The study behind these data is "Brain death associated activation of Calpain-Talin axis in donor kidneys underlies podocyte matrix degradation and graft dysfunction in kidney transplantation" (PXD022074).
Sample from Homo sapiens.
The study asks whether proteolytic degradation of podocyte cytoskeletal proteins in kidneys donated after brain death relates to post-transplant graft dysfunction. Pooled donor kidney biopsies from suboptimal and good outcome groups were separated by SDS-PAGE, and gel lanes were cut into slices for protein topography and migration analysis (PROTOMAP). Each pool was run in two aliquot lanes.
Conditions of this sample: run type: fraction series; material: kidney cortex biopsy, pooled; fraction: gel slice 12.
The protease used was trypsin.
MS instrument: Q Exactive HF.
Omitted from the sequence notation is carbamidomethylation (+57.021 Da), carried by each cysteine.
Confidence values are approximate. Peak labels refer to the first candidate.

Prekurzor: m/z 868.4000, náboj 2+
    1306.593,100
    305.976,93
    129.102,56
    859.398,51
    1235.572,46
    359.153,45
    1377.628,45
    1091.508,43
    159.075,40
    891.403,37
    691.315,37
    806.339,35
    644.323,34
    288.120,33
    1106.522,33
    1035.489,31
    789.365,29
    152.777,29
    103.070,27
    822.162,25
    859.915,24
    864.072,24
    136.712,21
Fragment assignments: 1306.59 y13+; 859.40 parent-H2O++; 1235.57 y12+; 359.15 b4+; 1377.63 y14+; 159.08 b2+; 691.32 y7+; 806.34 y8+; 288.12 b3+; 1106.52 y11+; 1035.49 y10+; 789.37 y16++
Top hit: SAEAAAEATKN(deam)MEAGAGR, probability 0.99
Modifications: deamidation on N11
Theoretical neutral mass: 1734.7843 Da
Precursor error: +0.7 ppm
Matched intensity: 56%
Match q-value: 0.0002
Precursor neutral mass: 1734.785 Da
Residues whose order the peaks leave open: S1-A2, T9-K10, M12-R18